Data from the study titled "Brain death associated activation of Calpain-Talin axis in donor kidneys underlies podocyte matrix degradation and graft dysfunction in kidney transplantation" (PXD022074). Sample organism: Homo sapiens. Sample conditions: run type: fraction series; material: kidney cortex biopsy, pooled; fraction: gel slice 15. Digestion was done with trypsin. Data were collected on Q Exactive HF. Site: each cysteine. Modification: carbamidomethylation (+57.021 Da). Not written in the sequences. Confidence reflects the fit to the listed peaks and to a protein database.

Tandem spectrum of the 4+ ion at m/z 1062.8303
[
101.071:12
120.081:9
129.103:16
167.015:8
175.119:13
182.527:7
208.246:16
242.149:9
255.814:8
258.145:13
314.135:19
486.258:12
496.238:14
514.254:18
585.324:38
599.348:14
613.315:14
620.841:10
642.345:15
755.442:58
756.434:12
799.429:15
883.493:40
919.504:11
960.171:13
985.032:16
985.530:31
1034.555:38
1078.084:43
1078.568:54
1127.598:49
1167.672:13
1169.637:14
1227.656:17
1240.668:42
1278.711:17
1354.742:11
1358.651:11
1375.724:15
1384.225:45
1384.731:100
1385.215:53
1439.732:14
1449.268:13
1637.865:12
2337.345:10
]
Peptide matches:
#1 SGIIDLKELEAAIQPDTSLVSVMTVNNEIGVKQPIAEIGR (0.90)
Modifications: none
Mass error: +4.7 ppm
Share of listed intensity explained: 69%
Cleavages seen: 17 of 39
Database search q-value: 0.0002
Protein: Cysteine desulfurase (NFS1, Q9Y697)
Organism: Homo sapiens
Observed mass: 4247.292 Da
Order taken from the database: S1-I3, I4-D5, K7-A11, I13-Q14, P15-T17, S18-L19, T24-V25, N26-I29, G30-K32, P34-G39
What each peak is: 175.119: y1; 755.442: y7; 883.493: y8; 1167.672: y11; 1637.865: y15; 919.504: y17^2; 985.032: y18^2; 1034.555: y19^2; 1078.084: y20^2; 1127.598: y21^2; 1227.656: y23^2; 1384.225: y26^2; 258.145: b3; 486.258: b5; 599.348: b6; 1169.637: b11; 585.324: b11^2; 1240.668: b12; 620.841: b12^2; 1375.724: y26-NH3^2; 1439.732: y27-NH3^2; 242.149: internal-IQ; 314.135: internal-PDT; 613.315: internal-PDTSLV; 101.071: immonium Q; 985.530: y18^2 isotope; 1384.731: y26^2 isotope